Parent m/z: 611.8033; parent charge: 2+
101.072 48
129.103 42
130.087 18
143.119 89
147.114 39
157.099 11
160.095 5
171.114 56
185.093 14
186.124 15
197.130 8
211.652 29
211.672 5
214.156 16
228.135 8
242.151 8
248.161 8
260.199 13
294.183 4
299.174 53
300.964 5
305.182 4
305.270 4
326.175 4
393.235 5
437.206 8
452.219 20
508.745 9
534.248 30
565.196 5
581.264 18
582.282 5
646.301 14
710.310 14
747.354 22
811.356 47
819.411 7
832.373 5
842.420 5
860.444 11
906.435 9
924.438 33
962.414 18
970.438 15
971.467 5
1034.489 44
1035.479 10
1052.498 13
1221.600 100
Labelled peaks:
* 101.072 = Q immonium
* 129.103 = y_1-H2O+
* 130.087 = y_1-NH3+
* 143.119 = a_2+
* 147.114 = y_1+
* 171.114 = b_2+
* 214.156 = int(QL-CO)
* 228.135 = int(VQ)
* 242.151 = int(QL)
* 248.161 = y_2+
* 299.174 = b_3+
* 452.219 = y_4+
* 581.264 = y_5+
* 710.310 = y_6+
* 747.354 = y_7-CH4SO+
* 811.356 = y_7+
* 860.444 = y_8-CH4SO+
* 906.435 = y_8-H2O+
* 924.438 = y_8+
* 1034.489 = y_9-H2O+
* 1035.479 = y_9-NH3+
* 1052.498 = y_9+
Proposed sequence: AVQLTEEGM[Oxidation]TK 0.99
Modified residues: oxidation on M9 | Calculated monoisotopic mass: 1221.5911 Da | Mass error: +0.8 ppm | Intensity explained: 64% | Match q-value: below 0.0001 | Protein: Protein translocase subunit SecA (secA, P28366) | Observed mass: 1221.592 Da

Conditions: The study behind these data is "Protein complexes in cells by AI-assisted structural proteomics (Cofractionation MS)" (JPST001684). The analysed material came from Bacillus subtilis subsp. subtilis str. 168. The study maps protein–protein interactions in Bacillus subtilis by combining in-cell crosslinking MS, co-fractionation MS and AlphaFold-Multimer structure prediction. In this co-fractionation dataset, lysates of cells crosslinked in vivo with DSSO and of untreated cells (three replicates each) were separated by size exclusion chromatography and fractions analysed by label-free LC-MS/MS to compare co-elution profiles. Conditions of this sample: strain: 168. The protein sample was treated with trypsin for digestion. Analysis was carried out on Q Exactive.